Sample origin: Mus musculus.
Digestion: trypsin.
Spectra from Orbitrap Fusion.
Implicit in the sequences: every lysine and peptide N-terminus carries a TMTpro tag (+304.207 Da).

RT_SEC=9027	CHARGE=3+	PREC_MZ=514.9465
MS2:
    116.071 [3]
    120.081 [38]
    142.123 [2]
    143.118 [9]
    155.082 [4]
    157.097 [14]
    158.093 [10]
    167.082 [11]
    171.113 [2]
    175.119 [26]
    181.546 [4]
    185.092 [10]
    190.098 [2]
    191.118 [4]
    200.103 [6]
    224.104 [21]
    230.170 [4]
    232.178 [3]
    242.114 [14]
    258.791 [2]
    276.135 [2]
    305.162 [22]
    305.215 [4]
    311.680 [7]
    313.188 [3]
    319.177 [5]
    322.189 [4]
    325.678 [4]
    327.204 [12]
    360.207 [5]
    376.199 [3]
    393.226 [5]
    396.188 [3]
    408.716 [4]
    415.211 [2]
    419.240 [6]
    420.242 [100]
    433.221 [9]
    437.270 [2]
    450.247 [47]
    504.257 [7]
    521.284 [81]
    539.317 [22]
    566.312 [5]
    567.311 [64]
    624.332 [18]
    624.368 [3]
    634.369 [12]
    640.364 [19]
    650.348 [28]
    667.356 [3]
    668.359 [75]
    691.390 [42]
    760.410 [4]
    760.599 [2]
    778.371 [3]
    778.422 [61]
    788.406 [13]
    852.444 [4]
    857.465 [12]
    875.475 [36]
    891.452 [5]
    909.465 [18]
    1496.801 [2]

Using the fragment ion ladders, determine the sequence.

The uncharged mass of the precursor at m/z 514.9465 (3+) is 1541.818 Da.

y series, C-terminal residue first, counted from water plus a proton (19.018):
y1 175.119: +156.101 = R
y2 322.189: +147.070 = F
y3 393.226: +71.037 = A
y4 450.247: +57.021 = G
y5 521.284: +71.037 = A
y6 634.369: +113.085 = L/I
y7 691.390: +57.021 = G
y8 778.422: +87.032 = S
y9 875.475: +97.053 = P
Difference between MH+ and the last y ion: 667.35 = a gap (residues unknown)

Stepping through the b ions from the N-terminus, beginning from a proton (1.007):
b1 420.242: +419.235 = D with the terminal +304.21
b2 567.311: +147.069 = F
b3 668.359: +101.048 = T
b5 852.444: +184.085 = tentatively P + S, order unknown
b6 909.465: +57.021 = G

Peptide match DFTPSGIAGAFR; calc. mass 1541.816 Da. Telling L from I takes more than these masses.

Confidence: secure, 99%
Assignments:
m/z 175.119: y1 +R
m/z 322.189: y2 +F
m/z 393.226: y3 +A
m/z 450.247: y4 +G
m/z 521.284: y5 +A
m/z 634.369: y6 +I
m/z 691.390: y7 +G
m/z 778.422: y8 +S
m/z 875.475: y9 +P
m/z 420.242: b1 +D
m/z 567.311: b2 +F
m/z 668.359: b3 +T
m/z 852.444: b5 +PS
m/z 909.465: b6 +G
m/z 158.093: y1-NH3
m/z 305.162: y2-NH3
m/z 376.199: y3-NH3
m/z 433.221: y4-NH3
m/z 504.257: y5-NH3
m/z 760.410: y8-H2O
m/z 857.465: y9-H2O
m/z 650.348: b3-H2O
m/z 891.452: b6-H2O
m/z 539.317: a2
m/z 640.364: a3
m/z 143.118: internal-GI-CO
m/z 157.097: internal-PS-CO
m/z 167.082: internal-PS-H2O
m/z 171.113: internal-GI
m/z 185.092: internal-PS
m/z 200.103: internal-AGA
m/z 224.104: internal-PSG-H2O
m/z 242.114: internal-PSG
m/z 276.135: internal-GAF
m/z 313.188: internal-IAGA
m/z 120.081: immonium F
m/z 305.215: whole tag